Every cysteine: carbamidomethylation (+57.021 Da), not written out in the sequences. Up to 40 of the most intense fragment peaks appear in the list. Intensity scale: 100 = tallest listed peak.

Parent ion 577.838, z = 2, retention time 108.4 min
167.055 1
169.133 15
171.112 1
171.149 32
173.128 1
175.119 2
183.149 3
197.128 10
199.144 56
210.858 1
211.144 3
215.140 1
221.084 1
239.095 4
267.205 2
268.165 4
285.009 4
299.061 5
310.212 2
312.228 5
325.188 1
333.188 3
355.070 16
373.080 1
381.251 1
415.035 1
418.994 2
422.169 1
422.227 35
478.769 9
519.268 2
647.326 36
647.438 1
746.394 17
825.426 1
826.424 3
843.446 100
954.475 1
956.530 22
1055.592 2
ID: VVLPVAGWGTR, 99%
Molecular formula: C54H87N15O13; Intensity explained: 89%; Backbone bonds with an ion: 8 of 10; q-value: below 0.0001; Protein: UTP--glucose-1-phosphate uridylyltransferase (galF, O67602); Protein's organism: Aquifex aeolicus
Identified fragments: 843.446 -> y8, 199.144 -> b2, 647.326 -> y6, 422.227 -> y8++, 171.149 -> a2, 956.530 -> y9, 746.394 -> y7, 169.133 -> internal PV-CO, 197.128 -> internal PV, 478.769 -> y9++, 312.228 -> b3, 268.165 -> internal PVA, 211.144 -> internal LP, 333.188 -> y3, 183.149 -> internal LP-CO, 826.424 -> y8-NH3, 175.119 -> y1, 519.268 -> y4, 1055.592 -> y10, 310.212 -> internal VLP, 325.188 -> internal PVAG, 171.112 -> internal VA, 381.251 -> internal LPVA

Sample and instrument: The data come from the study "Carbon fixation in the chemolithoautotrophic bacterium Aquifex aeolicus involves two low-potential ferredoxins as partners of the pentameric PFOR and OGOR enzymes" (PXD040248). The origin of the sample is Aquifex aeolicus. Recorded for this sample: strain: VF5; material: cells; medium: SME mineral medium with H2/CO2 and thiosulfate; time: late exponential phase; extract: soluble fraction. Digestion enzyme: trypsin. Recorded with HCD fragmentation (instrument: Q Exactive).